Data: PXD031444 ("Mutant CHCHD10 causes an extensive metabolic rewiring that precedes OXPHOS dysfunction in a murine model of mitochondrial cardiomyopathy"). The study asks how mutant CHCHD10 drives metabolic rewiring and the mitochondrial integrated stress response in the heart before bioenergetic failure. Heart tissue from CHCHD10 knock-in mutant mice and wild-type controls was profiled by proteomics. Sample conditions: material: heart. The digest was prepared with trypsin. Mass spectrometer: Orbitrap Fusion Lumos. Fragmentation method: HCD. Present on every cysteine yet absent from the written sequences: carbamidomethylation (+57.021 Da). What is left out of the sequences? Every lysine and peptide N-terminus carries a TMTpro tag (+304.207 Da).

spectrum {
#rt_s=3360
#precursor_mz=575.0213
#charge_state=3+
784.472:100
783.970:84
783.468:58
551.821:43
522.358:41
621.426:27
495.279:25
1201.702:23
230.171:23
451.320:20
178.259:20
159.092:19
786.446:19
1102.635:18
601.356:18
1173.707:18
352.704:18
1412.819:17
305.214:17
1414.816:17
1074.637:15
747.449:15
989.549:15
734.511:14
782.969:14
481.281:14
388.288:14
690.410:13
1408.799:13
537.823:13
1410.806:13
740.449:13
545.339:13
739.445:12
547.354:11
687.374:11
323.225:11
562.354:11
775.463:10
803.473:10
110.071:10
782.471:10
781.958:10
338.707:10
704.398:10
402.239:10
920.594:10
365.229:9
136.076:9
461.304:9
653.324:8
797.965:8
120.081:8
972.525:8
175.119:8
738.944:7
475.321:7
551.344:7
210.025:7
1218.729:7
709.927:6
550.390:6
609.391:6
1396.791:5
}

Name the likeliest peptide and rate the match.
RNEVWLVKA
Posterior probability: 99%

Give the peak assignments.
{"522.358": "y2 +KA", "621.426": "y3 +V", "734.511": "y4 +L", "920.594": "y5 +W", "704.398": "b3 +RNE", "352.704": "b3(2+)", "803.473": "b4 +V", "402.239": "b4(2+)", "989.549": "b5 +W", "495.279": "b5(2+)", "1102.635": "b6 +L", "551.821": "b6(2+)", "1201.702": "b7 +V", "601.356": "b7(2+)", "687.374": "b3-17", "786.446": "b4-17", "972.525": "b5-17", "1074.637": "a6", "1173.707": "a7", "159.092": "imm. W", "305.214": "cleaved tag"}

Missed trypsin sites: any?
Cleavage did not occur after R1 and K8; the total is 2.

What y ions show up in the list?
y2, y3, y4 and y5.